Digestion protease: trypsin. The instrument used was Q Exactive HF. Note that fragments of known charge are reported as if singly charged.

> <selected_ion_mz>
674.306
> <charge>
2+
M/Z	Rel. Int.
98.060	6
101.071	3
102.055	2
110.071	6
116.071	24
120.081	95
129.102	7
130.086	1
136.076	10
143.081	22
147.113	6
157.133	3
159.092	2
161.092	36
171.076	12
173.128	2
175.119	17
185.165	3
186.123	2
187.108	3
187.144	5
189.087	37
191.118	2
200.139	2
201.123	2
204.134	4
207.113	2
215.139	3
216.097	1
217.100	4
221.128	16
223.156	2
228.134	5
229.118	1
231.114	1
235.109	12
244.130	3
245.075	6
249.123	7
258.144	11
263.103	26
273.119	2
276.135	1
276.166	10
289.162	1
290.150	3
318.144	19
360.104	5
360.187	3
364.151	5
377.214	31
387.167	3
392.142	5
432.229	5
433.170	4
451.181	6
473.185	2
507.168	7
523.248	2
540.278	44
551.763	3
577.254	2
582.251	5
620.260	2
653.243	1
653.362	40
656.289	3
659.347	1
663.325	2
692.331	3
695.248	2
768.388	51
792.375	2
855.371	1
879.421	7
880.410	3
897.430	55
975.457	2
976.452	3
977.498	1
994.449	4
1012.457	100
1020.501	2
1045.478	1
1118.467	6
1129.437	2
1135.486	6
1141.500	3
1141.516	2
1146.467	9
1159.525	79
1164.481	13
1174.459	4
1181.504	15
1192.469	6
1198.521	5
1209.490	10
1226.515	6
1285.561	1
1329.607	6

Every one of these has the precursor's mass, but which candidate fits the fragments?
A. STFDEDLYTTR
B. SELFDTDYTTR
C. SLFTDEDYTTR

Best fit: A
Series b and y, matched ions: 12 for A, 4 for B and 5 for C.

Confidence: near certain
Annotation: imm(E) at 102.055, imm(F) at 120.081, imm(Y) at 136.076, a2 at 161.092, b2-H2O at 171.076, y1 at 175.119, b2 at 189.087, internal DL-CO at 201.123, internal TF-CO at 221.128, internal DL at 229.118, internal TF-H2O at 231.114, internal FD-CO at 235.109, internal DE at 245.075, internal TF at 249.123, internal FD at 263.103, y2 at 276.166, b3-H2O at 318.144, internal DED at 360.104, y3-NH3 at 360.187, internal TFD at 364.151, y3 at 377.214, internal FDE at 392.142, b4-H2O at 433.170, b4 at 451.181, internal DEDL at 473.185, internal FDED at 507.168, y4-NH3 at 523.248, y4 at 540.278, y5 at 653.362, b6 at 695.248, y6 at 768.388, y7-H2O at 879.421, y7-NH3 at 880.410, y7 at 897.430, y8-H2O at 994.449, y8 at 1012.457, y9-H2O at 1141.516, y9 at 1159.525